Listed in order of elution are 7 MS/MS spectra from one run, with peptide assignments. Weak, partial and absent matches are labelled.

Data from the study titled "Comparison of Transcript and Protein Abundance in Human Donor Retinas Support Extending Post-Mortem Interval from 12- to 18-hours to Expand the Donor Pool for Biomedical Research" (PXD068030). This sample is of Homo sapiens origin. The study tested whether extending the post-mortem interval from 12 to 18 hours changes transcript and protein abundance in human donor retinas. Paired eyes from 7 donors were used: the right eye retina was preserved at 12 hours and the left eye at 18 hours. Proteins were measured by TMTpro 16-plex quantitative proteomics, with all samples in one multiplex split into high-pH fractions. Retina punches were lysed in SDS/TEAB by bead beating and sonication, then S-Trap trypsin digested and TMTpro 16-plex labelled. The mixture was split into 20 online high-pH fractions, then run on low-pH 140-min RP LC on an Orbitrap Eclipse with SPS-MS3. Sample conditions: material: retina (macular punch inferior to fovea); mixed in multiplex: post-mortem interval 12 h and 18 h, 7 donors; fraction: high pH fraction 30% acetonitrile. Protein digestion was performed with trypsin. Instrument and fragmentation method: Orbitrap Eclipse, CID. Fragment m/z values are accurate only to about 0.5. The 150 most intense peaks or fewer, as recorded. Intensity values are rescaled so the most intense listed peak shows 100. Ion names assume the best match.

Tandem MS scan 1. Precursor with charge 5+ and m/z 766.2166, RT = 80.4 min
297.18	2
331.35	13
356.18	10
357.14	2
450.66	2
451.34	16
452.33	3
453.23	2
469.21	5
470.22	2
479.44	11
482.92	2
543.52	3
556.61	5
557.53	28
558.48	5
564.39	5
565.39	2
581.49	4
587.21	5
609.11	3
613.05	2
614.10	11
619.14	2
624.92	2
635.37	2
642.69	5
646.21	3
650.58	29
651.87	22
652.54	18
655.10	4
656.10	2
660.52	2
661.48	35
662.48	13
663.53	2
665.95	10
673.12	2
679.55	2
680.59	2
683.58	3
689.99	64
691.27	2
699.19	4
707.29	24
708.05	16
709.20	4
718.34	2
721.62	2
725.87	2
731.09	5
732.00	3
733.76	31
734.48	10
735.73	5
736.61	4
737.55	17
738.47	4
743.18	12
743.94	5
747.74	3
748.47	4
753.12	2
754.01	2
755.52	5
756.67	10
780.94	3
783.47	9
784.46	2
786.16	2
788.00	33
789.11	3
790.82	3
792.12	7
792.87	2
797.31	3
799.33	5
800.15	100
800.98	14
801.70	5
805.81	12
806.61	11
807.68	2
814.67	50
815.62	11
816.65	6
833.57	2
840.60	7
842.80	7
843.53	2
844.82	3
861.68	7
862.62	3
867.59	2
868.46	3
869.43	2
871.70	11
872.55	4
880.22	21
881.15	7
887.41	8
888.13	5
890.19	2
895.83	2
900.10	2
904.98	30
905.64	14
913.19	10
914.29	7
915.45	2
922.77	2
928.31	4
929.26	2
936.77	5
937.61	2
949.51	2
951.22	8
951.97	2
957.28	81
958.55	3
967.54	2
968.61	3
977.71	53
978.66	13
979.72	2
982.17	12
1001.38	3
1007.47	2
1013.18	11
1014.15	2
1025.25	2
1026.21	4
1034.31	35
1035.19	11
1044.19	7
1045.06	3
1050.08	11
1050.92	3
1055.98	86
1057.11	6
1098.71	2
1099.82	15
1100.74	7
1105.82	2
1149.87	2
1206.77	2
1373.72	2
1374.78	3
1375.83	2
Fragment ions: 451.34 [y1]; 564.39 [y2]; 661.48 [y3]; 331.35 [y3(2+)]; 479.44 [y6(2+)]; 557.53 [y7(2+)]; 650.58 [y8(2+)]; 814.67 [y11(2+)]; 880.22 [y12(2+)]; 743.18 [y16(3+)]; 905.64 [y21(3+)]; 737.55 [b1]; 614.10 [b5(2+)]; 800.15 [b9(2+)]; 913.19 [b11(2+)]; 977.71 [b12(2+)]; 1034.31 [b13(2+)]; 1099.82 [b14(2+)]; 1013.18 [b21(3+)]; 1055.98 [b22(3+)]; 707.29 [b7(2+) or y9(2+)]; 957.28 [b19(3+) or y6]; 452.33 [y1+i]; 565.39 [y2+i]; 662.48 [y3+i]; 738.47 [b1+i]
Best candidate: [TMTpro]-K[TMTpro]LNFN[Deamidated]GEGEPEELMVDNWRPAQPLK[TMTpro] as its M+2 isotope
ID confidence: 75%
Next best: [TMTpro]-K[TMTpro]LN[Deamidated]FNGEGEPEELMVDNWRPAQPLK[TMTpro] as its M+2 isotope - 15%

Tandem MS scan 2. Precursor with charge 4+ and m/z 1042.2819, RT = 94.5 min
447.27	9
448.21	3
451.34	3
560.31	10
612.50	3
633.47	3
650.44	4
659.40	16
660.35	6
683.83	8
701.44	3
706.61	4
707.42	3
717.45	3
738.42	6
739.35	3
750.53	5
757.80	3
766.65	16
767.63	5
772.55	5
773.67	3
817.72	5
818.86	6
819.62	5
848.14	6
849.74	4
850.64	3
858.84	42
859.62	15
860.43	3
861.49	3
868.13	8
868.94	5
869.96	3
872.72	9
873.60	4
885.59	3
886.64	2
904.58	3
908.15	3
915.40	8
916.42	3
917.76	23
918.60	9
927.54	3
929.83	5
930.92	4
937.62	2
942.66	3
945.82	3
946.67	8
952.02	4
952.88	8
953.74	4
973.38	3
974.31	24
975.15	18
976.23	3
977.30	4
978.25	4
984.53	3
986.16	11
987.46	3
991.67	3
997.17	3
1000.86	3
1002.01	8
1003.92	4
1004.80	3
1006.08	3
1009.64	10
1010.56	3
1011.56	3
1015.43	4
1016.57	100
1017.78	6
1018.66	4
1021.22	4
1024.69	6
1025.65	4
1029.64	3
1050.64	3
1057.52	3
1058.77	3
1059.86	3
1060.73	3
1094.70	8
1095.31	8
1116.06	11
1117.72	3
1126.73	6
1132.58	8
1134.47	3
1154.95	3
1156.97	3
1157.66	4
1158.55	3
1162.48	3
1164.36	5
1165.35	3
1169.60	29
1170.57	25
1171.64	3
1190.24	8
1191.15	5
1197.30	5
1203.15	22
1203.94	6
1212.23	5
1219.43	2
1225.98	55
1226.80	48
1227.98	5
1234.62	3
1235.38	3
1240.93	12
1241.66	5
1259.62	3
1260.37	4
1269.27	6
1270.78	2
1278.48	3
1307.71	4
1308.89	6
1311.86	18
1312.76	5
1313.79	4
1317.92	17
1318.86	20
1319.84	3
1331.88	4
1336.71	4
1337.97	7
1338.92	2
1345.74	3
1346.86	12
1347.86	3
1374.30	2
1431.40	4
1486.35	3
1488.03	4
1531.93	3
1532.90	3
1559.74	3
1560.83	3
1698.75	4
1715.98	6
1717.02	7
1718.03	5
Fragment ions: 447.27 [y4]; 560.31 [y5]; 659.40 [y6]; 772.55 [y7]; 885.59 [y8]; 1531.93 [y14]; 766.65 [y14(2+)]; 1715.98 [y16]; 915.40 [y17(2+)]; 650.44 [b3]; 917.76 [b14(2+)]; 974.31 [b15(2+)]; 1225.98 [b20(2+)]; 1317.92 [b22(2+)]; 858.84 [y16(2+) or b13-H2O(2+)]; 448.21 [y4+i]; 660.35 [y6+i]; 773.67 [y7+i]; 886.64 [y8+i]; 1532.90 [y14+i]
Best candidate: [TMTpro]-VMDM[Oxidation]LHSMGPDTVVITSSDLPSPQGSNYLIVLGSQR as its M+1 isotope
ID confidence: 40%
Next best: [TMTpro]-VMDMLHSM[Oxidation]GPDTVVITSSDLPSPQGSNYLIVLGSQR as its M+1 isotope - 30%; [TMTpro]-VM[Oxidation]DMLHSMGPDTVVITSSDLPSPQGSNYLIVLGSQR as its M+1 isotope - 10%
Same sequence; the site is what is uncertain.

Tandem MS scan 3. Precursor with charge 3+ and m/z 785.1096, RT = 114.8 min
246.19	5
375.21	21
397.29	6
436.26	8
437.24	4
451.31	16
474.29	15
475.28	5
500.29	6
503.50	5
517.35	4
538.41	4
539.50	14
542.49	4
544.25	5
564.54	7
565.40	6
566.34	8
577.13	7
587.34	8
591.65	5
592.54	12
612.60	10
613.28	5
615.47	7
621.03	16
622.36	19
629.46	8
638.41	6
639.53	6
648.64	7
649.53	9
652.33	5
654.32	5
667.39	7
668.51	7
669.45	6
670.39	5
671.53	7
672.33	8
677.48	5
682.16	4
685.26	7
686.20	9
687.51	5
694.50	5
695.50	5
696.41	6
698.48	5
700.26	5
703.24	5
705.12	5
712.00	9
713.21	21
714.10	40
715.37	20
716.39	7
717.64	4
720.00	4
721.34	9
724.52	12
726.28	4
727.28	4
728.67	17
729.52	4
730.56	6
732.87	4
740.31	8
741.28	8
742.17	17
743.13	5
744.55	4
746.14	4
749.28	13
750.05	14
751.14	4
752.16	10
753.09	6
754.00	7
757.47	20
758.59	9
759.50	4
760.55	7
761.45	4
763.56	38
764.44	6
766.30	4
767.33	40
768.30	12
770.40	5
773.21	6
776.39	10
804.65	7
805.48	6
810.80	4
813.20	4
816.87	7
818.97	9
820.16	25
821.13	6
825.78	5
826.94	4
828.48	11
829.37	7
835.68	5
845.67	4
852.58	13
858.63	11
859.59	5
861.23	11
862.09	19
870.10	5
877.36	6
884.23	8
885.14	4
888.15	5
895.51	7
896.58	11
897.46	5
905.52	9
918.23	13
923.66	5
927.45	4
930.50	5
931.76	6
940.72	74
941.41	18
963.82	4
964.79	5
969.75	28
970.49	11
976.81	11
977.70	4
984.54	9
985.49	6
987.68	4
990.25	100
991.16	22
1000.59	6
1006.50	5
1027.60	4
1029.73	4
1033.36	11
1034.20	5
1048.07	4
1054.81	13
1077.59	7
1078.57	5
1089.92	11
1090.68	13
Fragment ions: 246.19 [y2]; 375.21 [y3]; 474.29 [y4]; 587.34 [y5]; 715.37 [y6]; 828.48 [y7]; 984.54 [y9]; 517.35 [b2]; 1077.59 [b8]; 621.03 [b9(2+)]; 714.10 [b11(2+)]; 763.56 [b12(2+)]; 820.16 [b13(2+)]; 940.72 [b15(2+)]; 990.25 [b16(2+)]; 1054.81 [b17(2+)]; 475.28 [y4+i]; 716.39 [y6+i]; 829.37 [y7+i]; 985.49 [y9+i]; 1078.57 [b8+i]
Best candidate: [TMTpro]-LVVGGFEAYEGVLQLVEAR
ID confidence: 90%

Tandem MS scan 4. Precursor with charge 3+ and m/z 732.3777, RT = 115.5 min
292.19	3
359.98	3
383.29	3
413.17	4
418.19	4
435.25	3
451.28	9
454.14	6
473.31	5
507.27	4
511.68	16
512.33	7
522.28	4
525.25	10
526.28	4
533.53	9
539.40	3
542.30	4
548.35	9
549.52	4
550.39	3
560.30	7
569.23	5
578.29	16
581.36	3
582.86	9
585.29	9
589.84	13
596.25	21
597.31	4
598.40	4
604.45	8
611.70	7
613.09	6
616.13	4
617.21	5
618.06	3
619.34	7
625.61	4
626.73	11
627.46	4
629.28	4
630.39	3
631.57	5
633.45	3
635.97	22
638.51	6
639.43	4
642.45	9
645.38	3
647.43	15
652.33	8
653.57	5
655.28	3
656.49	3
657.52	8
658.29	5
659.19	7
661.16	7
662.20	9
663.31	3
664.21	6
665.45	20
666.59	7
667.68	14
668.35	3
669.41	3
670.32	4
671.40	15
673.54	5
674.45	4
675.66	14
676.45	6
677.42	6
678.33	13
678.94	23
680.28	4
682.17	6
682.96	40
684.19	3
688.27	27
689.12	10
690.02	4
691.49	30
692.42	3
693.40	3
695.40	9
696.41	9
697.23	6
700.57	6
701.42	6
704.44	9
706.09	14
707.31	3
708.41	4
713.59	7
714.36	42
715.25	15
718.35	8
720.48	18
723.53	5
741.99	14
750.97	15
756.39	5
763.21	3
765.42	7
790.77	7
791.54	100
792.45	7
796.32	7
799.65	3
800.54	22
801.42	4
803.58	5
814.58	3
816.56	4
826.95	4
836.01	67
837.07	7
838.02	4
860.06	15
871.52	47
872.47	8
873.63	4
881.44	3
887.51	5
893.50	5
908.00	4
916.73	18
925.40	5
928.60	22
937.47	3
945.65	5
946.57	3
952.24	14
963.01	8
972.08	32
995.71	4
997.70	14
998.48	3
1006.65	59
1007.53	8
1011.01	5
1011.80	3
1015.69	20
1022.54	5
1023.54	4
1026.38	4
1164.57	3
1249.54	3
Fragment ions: 525.25 [y5]; 596.25 [y6]; 695.40 [y7]; 796.32 [y8]; 925.40 [y9]; 1026.38 [y10]; 652.33 [b3]; 765.42 [b4]; 893.50 [b5]; 1022.54 [b6]; 635.97 [b8(2+)]; 750.97 [b10(2+)]; 800.54 [b11(2+)]; 836.01 [b12(2+)]; 871.52 [b13(2+)]; 928.60 [b14(2+)]; 972.08 [b15(2+)]; 1015.69 [b16(2+)]; 678.33 [y7-NH3]; 691.49 [b9-H2O(2+)]; 741.99 [b10-H2O(2+)]; 791.54 [b11-H2O(2+)]; 1006.65 [b16-H2O(2+)]; 526.28 [y5+i]; 597.31 [y6+i]
Best candidate: [TMTpro]-TVFIQEFTETVAANSSF
ID confidence: 90%

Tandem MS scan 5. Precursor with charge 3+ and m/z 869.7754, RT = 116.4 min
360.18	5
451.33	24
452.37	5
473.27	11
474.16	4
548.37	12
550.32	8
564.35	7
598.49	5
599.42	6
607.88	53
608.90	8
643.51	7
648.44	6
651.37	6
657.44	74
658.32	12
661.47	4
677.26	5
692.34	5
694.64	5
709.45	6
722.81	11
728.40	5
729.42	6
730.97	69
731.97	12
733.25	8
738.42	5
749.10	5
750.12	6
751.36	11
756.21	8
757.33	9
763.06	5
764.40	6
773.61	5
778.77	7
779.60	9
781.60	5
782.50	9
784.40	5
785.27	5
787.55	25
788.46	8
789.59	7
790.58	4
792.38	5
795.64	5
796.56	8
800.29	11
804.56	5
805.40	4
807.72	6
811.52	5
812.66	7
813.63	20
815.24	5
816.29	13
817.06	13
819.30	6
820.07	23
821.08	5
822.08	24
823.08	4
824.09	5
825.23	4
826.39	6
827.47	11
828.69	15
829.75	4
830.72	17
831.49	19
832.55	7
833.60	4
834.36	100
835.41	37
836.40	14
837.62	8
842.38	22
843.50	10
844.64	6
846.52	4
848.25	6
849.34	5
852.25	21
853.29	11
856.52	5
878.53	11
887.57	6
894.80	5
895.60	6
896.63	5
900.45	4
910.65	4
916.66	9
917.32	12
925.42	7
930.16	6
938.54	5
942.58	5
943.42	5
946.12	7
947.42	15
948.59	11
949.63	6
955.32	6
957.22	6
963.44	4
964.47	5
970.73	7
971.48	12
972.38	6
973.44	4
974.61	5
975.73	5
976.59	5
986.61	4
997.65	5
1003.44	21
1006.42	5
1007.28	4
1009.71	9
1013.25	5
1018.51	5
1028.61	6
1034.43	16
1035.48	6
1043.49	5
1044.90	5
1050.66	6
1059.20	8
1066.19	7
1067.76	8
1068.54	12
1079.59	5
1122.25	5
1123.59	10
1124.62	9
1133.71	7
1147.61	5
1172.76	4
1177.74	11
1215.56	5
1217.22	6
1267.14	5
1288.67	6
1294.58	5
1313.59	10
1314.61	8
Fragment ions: 360.18 [y3]; 473.27 [y4]; 834.36 [y7]; 947.42 [y8]; 1034.43 [y9]; 1147.61 [y10]; 1294.58 [y11]; 1123.59 [y19(2+)]; 729.42 [b4]; 842.38 [b5]; 971.48 [b6]; 607.88 [b8(2+)]; 1313.59 [b9]; 657.44 [b9(2+)]; 730.97 [b10(2+)]; 787.55 [b11(2+)]; 830.72 [b12(2+)]; 816.29 [y7-H2O]; 822.08 [b12-H2O(2+)]; 878.53 [b13-H2O(2+)]; 474.16 [y4+i]; 835.41 [y7+i]; 843.50 [b5+i]; 948.59 [y8+i]; 972.38 [b6+i]; 1035.48 [y9+i]; 1314.61 [b9+i]
Best candidate: [TMTpro]-GM[Oxidation]YGIENEVFLSLPC[Trioxidation]ILNAR
ID confidence: 85%

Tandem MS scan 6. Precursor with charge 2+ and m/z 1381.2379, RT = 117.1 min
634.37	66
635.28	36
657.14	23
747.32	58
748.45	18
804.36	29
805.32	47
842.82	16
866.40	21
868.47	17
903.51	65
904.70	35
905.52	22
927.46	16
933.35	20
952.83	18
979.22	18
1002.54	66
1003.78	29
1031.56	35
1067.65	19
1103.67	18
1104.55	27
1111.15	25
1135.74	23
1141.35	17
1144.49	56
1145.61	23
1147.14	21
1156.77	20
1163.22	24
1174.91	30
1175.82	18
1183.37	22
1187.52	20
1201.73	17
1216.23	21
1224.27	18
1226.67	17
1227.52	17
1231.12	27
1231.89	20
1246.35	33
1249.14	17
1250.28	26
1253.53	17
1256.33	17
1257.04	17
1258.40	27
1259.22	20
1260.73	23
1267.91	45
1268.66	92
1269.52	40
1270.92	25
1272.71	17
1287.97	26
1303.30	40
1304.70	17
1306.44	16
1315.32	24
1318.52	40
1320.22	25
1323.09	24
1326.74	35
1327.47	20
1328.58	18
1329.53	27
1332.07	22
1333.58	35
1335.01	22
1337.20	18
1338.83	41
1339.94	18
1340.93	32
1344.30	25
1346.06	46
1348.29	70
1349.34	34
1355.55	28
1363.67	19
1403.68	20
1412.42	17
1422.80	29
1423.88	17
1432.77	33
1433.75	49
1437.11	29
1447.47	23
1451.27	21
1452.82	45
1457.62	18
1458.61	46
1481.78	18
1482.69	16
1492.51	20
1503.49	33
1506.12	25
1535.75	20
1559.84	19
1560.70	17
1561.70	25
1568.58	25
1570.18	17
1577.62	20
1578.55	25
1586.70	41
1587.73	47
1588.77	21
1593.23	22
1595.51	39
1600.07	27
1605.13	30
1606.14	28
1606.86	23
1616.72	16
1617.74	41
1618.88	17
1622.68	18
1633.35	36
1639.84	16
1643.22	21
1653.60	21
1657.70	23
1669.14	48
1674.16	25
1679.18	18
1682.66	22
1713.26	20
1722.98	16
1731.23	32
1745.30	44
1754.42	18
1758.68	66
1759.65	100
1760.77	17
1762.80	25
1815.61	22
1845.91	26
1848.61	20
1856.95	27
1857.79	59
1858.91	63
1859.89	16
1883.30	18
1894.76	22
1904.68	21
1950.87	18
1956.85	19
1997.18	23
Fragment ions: 866.40 [y8]; 1144.49 [y10]; 1328.58 [y12]; 1457.62 [y13]; 1586.70 [y14]; 1657.70 [y15]; 1758.68 [y16]; 1857.79 [y17]; 1956.85 [y18]; 634.37 [b3]; 747.32 [b4]; 804.36 [b5]; 903.51 [b6]; 1002.54 [b7]; 1103.67 [b8]; 1432.77 [b11]; 635.28 [b3+i]; 748.45 [b4+i]; 904.70 [b6+i]; 1145.61 [y10+i]; 1587.73 [y14+i]; 1858.91 [y17+i]
Best candidate: [TMTpro]-TIDIGVVTAEEALN[Deamidated]YGFSGVMLR as its M+1 isotope
ID confidence: 55%
Next best: [TMTpro]-TIDIGVVTAEEALNYGFSGVMLR as its M+2 isotope - 35%
A deamidated peptide is hard to tell from a heavier isotope of the unmodified one.

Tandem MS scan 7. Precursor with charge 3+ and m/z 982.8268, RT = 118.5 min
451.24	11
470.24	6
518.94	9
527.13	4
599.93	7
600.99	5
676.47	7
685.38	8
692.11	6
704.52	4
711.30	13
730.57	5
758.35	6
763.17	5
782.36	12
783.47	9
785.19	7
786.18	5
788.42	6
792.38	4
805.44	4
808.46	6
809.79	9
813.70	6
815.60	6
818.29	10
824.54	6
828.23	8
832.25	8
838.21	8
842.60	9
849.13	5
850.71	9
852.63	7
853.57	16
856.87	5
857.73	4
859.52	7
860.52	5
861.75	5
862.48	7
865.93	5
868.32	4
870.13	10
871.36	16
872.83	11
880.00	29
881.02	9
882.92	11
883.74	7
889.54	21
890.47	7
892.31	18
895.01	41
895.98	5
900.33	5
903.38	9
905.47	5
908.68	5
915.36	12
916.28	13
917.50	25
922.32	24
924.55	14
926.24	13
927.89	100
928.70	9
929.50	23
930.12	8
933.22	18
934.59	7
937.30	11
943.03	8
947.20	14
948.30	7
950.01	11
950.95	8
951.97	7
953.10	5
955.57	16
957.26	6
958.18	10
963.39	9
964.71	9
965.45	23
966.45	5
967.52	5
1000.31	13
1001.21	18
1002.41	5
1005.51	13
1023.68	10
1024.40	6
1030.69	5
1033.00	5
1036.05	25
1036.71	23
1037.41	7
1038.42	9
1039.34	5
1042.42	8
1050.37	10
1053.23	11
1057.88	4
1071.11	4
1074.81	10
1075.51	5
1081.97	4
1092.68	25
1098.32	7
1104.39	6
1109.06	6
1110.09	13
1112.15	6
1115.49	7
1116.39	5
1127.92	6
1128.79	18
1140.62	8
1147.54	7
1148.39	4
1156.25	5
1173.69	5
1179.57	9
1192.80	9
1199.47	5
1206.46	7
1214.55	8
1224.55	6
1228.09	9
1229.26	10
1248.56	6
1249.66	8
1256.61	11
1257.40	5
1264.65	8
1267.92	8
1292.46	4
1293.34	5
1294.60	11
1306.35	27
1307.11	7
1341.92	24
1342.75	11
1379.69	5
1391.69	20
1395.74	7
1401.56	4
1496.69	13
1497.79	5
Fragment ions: 692.11 [y7]; 763.17 [y8]; 947.20 [y10]; 1199.47 [b7]; 880.00 [b12(2+)]; 929.50 [b13(2+)]; 964.71 [b14(2+)]; 1228.09 [b20(2+)]; 1256.61 [b21(2+)]; 927.89 [b24(3+)]; 1000.31 [b15(2+) or y11-H2O]; 1036.05 [b16(2+) or b6]; 948.30 [y10+i]
Best candidate: [TMTpro]-WSAC[Carbamidomethyl]NIYSTQNEVAAALAEAGVAVF
ID confidence: 60%